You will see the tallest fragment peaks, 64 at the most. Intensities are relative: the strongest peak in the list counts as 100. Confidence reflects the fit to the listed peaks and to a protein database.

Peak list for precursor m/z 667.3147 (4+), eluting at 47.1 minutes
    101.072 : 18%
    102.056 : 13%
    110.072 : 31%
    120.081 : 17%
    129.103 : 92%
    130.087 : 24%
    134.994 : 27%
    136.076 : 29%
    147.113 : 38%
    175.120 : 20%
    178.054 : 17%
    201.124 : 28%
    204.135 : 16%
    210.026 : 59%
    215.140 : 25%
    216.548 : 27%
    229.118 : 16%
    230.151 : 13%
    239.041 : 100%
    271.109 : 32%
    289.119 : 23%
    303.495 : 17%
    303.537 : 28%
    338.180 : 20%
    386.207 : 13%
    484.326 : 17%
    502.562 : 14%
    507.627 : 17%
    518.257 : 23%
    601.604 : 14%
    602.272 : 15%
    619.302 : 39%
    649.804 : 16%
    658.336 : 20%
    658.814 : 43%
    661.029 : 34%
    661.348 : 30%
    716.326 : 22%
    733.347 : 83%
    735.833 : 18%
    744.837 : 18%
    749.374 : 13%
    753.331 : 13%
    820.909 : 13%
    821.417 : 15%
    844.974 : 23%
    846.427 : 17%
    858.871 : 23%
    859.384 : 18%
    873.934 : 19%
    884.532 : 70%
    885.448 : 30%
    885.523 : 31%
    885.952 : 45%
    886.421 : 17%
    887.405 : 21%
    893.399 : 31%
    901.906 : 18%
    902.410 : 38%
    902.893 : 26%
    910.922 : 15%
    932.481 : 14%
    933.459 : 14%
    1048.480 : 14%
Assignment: [Acetyl]-QYETDHPNVHIELDSLNTDQQK
Est. probability: 0.30
Observed mass: 2665.230 Da
Fragment annotation:
    101.072 : 18% immonium Q
    102.056 : 13% immonium E
    110.072 : 31% immonium H
    120.081 : 17% unassigned
    129.103 : 92% y1-H2O
    130.087 : 24% y1-NH3
    134.994 : 27% unassigned
    136.076 : 29% immonium Y
    147.113 : 38% y1
    175.120 : 20% unassigned
    178.054 : 17% unassigned
    201.124 : 28% unassigned
    204.135 : 16% unassigned
    210.026 : 59% unassigned
    215.140 : 25% unassigned
    216.548 : 27% unassigned
    229.118 : 16% unassigned
    230.151 : 13% unassigned
    239.041 : 100% unassigned
    271.109 : 32% unassigned
    289.119 : 23% unassigned
    303.495 : 17% unassigned
    303.537 : 28% unassigned
    338.180 : 20% unassigned
    386.207 : 13% y3-NH3
    484.326 : 17% unassigned
    502.562 : 14% b12^3+
    507.627 : 17% unassigned
    518.257 : 23% y4
    601.604 : 14% unassigned
    602.272 : 15% y5-NH3
    619.302 : 39% y5
    649.804 : 16% unassigned
    658.336 : 20% unassigned
    658.814 : 43% unassigned
    661.029 : 34% unassigned
    661.348 : 30% unassigned
    716.326 : 22% y6-NH3
    733.347 : 83% y6
    735.833 : 18% unassigned
    744.837 : 18% b12-NH3^2+
    749.374 : 13% unassigned
    753.331 : 13% b12^2+
    820.909 : 13% unassigned
    821.417 : 15% unassigned
    844.974 : 23% unassigned
    846.427 : 17% y7
    858.871 : 23% b14-NH3^2+
    859.384 : 18% unassigned
    873.934 : 19% unassigned
    884.532 : 70% unassigned
    885.448 : 30% unassigned
    885.523 : 31% unassigned
    885.952 : 45% unassigned
    886.421 : 17% unassigned
    887.405 : 21% unassigned
    893.399 : 31% unassigned
    901.906 : 18% b15-H2O^2+
    902.410 : 38% b15-NH3^2+
    902.893 : 26% unassigned
    910.922 : 15% b15^2+
    932.481 : 14% unassigned
    933.459 : 14% y8
    1048.480 : 14% y9

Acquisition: Sample from Cohnella sp. Sample details: strain: 56 VKM B-36720; genome: JAZDQE000000000; material: culture supernatant (secretome); extract: in-gel tryptic digest. The digesting enzyme was trypsin. Instrument used: Q Exactive HF. Fragmentation used: HCD.